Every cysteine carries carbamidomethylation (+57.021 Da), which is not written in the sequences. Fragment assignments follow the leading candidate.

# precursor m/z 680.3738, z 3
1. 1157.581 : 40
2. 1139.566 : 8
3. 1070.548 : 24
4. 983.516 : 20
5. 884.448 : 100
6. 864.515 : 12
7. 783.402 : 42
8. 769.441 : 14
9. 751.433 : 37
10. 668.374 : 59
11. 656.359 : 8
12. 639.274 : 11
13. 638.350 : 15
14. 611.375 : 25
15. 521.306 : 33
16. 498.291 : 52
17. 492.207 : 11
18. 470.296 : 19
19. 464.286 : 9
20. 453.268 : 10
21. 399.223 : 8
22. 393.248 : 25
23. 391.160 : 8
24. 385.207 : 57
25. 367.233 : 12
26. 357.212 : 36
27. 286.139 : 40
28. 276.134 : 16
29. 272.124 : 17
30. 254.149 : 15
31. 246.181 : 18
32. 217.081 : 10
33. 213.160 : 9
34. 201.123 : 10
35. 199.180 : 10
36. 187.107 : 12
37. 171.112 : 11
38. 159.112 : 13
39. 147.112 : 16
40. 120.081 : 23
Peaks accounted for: none made
Potential peptides: none found

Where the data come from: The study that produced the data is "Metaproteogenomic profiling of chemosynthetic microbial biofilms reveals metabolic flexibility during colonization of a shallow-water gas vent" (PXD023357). Recorded for this sample: organism: microbial mat metagenome (Epsilon- and Gammaproteobacteria); material: filamentous microbial biofilm; setting: shallow-water marine gas vent, about 3 m depth; extract: total protein, Laemmli buffer and urea, in-gel trypsin digest; method: label-free nanoLC-MS/MS, C18, Q Exactive HF, data-dependent acquisition. The enzyme used for digestion was trypsin.